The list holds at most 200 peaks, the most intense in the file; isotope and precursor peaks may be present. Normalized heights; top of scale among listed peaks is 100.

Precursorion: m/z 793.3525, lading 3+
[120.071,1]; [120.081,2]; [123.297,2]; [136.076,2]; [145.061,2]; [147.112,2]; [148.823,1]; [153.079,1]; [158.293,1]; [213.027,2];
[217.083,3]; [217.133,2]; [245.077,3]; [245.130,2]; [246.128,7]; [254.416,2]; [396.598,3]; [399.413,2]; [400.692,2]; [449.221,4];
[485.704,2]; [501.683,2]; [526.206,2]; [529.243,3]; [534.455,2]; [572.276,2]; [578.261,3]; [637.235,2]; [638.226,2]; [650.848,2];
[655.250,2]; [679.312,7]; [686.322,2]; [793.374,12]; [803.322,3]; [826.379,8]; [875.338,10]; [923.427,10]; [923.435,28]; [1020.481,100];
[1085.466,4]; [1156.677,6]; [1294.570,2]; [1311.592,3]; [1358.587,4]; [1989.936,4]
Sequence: C[+57.0215]LN[+0.9840]HEYGPISGEPPFTEAC[+57.0215]AK [high, 95%]
Modified residues: carbamidomethylation on C1, deamidation on N3 and carbamidomethylation on C19
Chemical formula: C103H152N26O35S2
Bond coverage: 12 of 20
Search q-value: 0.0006
Protein match: Aspartate aminotransferase (LOC113493187, A0A7E5VEX4)
Location: 90-110
Organism: Trichoplusia ni
Order not shown by the fragments: C1-N3, Y6-G7, P8-I9, S10-E12, A18-A20
Fragment annotation: {"120.08": "F immonium", "136.08": "Y immonium", "145.06": "internal SG", "147.11": "y1", "217.13": "internal PF-CO", "245.13": "internal PF", "246.13": "a2", "449.22": "y4", "526.21": "b4", "572.28": "internal PPFTE", "578.26": "y5", "637.24": "b5-H2O", "638.23": "b5-NH3", "655.25": "b5", "679.31": "y6", "826.38": "y7", "875.34": "b7", "923.43": "y8", "1020.48": "y9", "1085.47": "b9", "1358.59": "b12", "1989.94": "y18"}

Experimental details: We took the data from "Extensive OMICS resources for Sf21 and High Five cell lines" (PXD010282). Species listed for the study: Spodoptera frugiperda and Trichoplusia ni. The sample: strain: High Five; material: cells; extract: tryptic peptides, high pH reversed-phase prefractionated; method: MaxQuant Andromeda peak list, HCD FTMS. The proteins had been digested by trypsin. These are deconvoluted peaks, so an ion of higher charge, the precursor included, can appear at its 1+ m/z.